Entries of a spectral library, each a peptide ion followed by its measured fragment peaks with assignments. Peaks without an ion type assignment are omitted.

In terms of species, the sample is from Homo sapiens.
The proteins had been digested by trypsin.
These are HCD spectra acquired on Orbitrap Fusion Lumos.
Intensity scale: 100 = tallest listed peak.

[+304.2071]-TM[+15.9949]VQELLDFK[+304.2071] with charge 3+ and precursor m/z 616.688
120.081=15 F immonium
305.214=9 intact tag
406.262=6 b1
451.319=100 y1
553.297=55 b2
598.387=48 y2
624.368=19 a3
652.365=49 b3
713.414=66 y3
780.422=16 b4
826.498=28 y4
845.466=9 b5-CH4SO
909.465=49 b5
939.581=5 y5
1022.548=13 b6
Estimated confidence: 0.99